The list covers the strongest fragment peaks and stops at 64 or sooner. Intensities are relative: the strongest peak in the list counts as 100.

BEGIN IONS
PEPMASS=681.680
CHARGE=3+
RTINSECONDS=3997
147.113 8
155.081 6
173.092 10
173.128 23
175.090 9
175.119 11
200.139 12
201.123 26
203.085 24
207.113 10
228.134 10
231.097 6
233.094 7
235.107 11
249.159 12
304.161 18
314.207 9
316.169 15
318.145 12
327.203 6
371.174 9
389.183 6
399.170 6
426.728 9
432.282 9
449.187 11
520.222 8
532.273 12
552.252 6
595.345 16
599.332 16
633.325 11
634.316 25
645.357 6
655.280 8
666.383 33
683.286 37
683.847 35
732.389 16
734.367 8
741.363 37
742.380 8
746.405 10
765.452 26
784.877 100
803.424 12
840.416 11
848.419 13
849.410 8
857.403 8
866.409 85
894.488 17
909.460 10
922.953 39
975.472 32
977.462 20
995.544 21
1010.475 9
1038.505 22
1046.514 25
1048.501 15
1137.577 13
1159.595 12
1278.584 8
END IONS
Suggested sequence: KFDEITNEATEVAYSVVK
Match confidence: 99%
Not ruled out: none close
Molecular formula: C91H143N21O32
Theoretical neutral mass: 2042.0208 Da
Intensity explained: 21%
Organism: Synechocystis sp.
Precursor neutral mass: 2042.018 Da
Fragment matches: y1 = 147.113, y3^2 = 173.128, y4 = 432.282, y5 = 595.345, b5 = 633.325, y6 = 666.383, b6 = 734.367, y7 = 765.452, b7 = 848.419, y8 = 894.488, b8 = 977.462, y9 = 995.544, b9 = 1048.501, b11 = 1278.584

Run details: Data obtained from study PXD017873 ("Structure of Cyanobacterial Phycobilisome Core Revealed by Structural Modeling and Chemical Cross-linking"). The sample derives from Synechocystis sp. PCC 6803 substr. GT-S. Conditions of this sample: treatment: BS3 chemical cross-linking. Digestion of the proteins employed trypsin. Acquired on Q Exactive HF.